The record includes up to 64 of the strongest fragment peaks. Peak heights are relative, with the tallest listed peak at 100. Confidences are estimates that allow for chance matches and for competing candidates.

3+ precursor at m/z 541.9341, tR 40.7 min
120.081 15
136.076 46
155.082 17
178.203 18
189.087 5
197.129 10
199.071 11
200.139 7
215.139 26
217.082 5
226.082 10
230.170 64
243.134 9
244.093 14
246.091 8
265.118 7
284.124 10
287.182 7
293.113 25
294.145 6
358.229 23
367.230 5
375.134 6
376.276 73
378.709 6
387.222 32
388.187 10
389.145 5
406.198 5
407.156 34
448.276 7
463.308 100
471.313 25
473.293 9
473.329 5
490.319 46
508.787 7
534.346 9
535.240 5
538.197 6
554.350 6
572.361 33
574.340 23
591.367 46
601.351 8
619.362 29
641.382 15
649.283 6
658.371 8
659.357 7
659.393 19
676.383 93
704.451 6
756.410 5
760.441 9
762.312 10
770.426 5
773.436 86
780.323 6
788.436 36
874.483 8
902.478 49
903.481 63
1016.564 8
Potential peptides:
* EIYENMAPGENK(tmt): very strong, 99%
Modifications: a TMT 6/10/11-plex tag on K12 | Backbone bonds with an ion: 10 of 11 | Organism: Mus musculus | Precursor neutral mass: 1622.780 Da
Peak assignments: y1 at 376.276, y2 at 490.319, y3 at 619.362, y4 at 676.383, y5 at 773.436, y5^2 at 387.222, b2 at 243.134, b3 at 406.198, b4 at 535.240, b5 at 649.283, b6 at 780.323, y2-17 at 473.293, y3-18 at 601.351, y4-18 at 658.371, y4-17 at 659.357, y5-17 at 756.410, y5-17^2 at 378.709, b3-18 at 388.187, b6-18 at 762.312, a2 at 215.139, int. PGE at 284.124, int. ENM at 375.134, int. YEN-18 at 389.145, int. YEN at 407.156, int. YENM at 538.197, immonium Y at 136.076, cleaved tag at 230.170

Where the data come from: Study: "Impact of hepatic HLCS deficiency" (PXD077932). In terms of species, the sample is from Mus musculus. Sample conditions: run type: fraction series; material: liver; genotype: Hlcs floxed; time: 24 h fasted; tmt mix: eGFP-injected control and iCre-injected Hlcs liver knockout; fraction: 3. The proteins underwent trypsin digestion. Peptides were fragmented with HCD and the spectra were recorded on Orbitrap Fusion Lumos.